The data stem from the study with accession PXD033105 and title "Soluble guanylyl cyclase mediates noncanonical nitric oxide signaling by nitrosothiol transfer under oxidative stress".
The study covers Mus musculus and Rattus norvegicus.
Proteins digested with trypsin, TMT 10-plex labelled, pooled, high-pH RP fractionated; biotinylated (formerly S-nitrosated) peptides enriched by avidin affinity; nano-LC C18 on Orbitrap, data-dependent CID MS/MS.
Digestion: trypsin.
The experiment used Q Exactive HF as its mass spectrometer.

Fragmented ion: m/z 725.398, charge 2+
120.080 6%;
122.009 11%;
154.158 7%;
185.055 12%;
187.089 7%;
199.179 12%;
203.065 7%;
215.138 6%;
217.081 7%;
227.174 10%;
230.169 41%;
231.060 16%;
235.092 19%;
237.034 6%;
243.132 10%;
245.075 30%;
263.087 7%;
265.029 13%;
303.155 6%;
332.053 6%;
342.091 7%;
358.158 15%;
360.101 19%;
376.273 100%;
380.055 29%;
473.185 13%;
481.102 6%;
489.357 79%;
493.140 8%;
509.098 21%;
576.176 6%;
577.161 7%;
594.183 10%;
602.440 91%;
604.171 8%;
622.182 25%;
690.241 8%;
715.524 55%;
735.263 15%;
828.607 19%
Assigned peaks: {"376.27": "y1 +K(tmt)", "489.36": "y2 +I", "602.44": "y3 +L", "715.52": "y4 +I", "828.61": "y5 +L", "263.09": "b2 +IC(mmts)", "493.14": "b4 +DD", "622.18": "b5 +E", "735.26": "b6 +L", "245.08": "b2-H2O", "360.10": "b3-H2O", "604.17": "b5-H2O", "235.09": "a2", "594.18": "a5", "199.18": "internal LI-CO", "203.07": "internal DD-CO", "215.14": "internal EL-CO", "227.17": "internal LI", "231.06": "internal DD", "237.03": "internal C(mmts)D-CO", "243.13": "internal EL", "265.03": "internal C(mmts)D", "358.16": "internal DEL", "380.06": "internal C(mmts)DD", "473.19": "internal DDEL", "509.10": "internal C(mmts)DDE", "230.17": "cleaved tag"}
Putative peptide: IC(mmts)DDELILIK(tmt) [0.99]
PTMs: methylthio (MMTS) blocking on C2 and a TMT 6/10/11-plex tag on K10 | Calculated mass: 1448.7822 Da | Explained intensity: 88% | Backbone bonds with an ion: 7 of 9 | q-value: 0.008 | Neutral mass: 1448.781 Da | Order not shown by the fragments: I1-C2